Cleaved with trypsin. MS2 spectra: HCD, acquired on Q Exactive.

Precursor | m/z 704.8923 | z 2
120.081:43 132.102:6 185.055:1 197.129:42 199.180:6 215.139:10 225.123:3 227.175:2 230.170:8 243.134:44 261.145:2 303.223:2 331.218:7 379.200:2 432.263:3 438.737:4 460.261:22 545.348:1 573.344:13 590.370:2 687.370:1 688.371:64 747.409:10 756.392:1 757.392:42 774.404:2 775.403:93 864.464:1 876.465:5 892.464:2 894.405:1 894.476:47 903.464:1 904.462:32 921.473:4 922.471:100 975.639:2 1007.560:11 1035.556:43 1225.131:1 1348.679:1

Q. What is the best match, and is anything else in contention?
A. [TMT6plex]-TELDSFLIEI
Probability correct: 0.99

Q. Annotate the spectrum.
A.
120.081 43 immonium F
132.102 6 y1
185.055 1 none
197.129 42 none
199.180 6 int. LI-CO
215.139 10 none
225.123 3 none
227.175 2 int. LI
230.170 8 cleaved tag
243.134 44 y2-H2O
261.145 2 y2
303.223 2 a1
331.218 7 b1
379.200 2 none
432.263 3 a2
438.737 4 none
460.261 22 b2
545.348 1 a3
573.344 13 b3
590.370 2 none
687.370 1 none
688.371 64 b4
747.409 10 a5
756.392 1 none
757.392 42 b5-H2O
774.404 2 none
775.403 93 b5
864.464 1 none
876.465 5 none
892.464 2 none
894.405 1 none
894.476 47 a6
903.464 1 none
904.462 32 b6-H2O
921.473 4 none
922.471 100 b6
975.639 2 none
1007.560 11 a7
1035.556 43 b7
1225.131 1 none
1348.679 1 none

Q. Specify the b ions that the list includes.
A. b1, b2, b3, b4, b5, b6 and b7.

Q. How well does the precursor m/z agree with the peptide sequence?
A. The calculated m/z is 704.8923, so the error is 0.0 ppm.